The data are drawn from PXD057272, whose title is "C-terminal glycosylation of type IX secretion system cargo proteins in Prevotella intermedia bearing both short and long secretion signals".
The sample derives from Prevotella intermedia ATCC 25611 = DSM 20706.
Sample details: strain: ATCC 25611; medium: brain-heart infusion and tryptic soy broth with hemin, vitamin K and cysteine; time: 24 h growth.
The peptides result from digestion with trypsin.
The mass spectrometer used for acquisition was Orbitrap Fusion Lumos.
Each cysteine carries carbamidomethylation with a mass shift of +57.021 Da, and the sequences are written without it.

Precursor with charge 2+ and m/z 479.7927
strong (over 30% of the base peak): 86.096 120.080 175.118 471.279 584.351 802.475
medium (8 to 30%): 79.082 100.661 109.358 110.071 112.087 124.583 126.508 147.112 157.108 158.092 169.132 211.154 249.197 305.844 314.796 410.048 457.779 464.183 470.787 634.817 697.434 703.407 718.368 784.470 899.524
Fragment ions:
86.096  imm(L/I)
112.087  imm(R-NH3)
157.108  y1-H2O
158.092  y1-NH3
175.118  y1
470.787  precursor-H2O^2
471.279  precursor-NH3^2
584.351  b5
697.434  b6
703.407  y6
784.470  b7
802.475  y7
First choice: RVTNLLSR, probability 99%
Modified residues: none
Precursor error: -1.2 ppm
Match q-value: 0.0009
Residues the ladder does not order: T3-L5